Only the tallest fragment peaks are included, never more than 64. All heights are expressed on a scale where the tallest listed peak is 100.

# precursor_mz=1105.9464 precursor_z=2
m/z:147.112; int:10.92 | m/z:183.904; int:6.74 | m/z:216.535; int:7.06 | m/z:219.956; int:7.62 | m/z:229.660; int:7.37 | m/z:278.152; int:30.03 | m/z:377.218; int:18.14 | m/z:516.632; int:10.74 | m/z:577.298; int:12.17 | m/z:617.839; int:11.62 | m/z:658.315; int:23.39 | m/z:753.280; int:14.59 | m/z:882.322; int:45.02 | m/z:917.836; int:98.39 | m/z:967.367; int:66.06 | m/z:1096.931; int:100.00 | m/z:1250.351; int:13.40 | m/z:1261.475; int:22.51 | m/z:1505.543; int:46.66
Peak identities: y1 (147.112) | y2 (278.152) | y3 (377.218) | y5 (577.298) | b5 (658.315) | b12^2 (753.280) | b14^2 (882.322) | b15^2 (917.836) | b16^2 (967.367) | parent-18^2 (1096.931) | b10 (1261.475) | b12 (1505.543)
Peptide call: RKEEDEEDDDEDEEAVMK
Match confidence: high
Runners-up: nothing close
PTMs: none; Chemical formula: C86H135N23O43S; Calculated mass: 2209.8805 Da; Mass error: -1.0 ppm; Cleavages seen: 8 of 17; Neutral mass: 2209.878 Da; Order not fixed by the main ion series: R1-D5, E6-D10, E11-D12

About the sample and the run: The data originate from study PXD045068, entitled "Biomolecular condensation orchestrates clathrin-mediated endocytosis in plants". Source organism: Arabidopsis thaliana. The study asks how the disordered TPLATE complex subunits AtEH1 and AtEH2 drive biomolecular condensation during clathrin-mediated endocytosis in plants. Proximity labelling with AtEH1 fused to TurboID in Arabidopsis cell suspension cultures identified proximal proteins, compared against a large set of TurboID experiments with unrelated baits. Experimental condition: strain: PSB-D; material: cell suspension culture. Proteins were cut into peptides with trypsin. Measured on Q Exactive.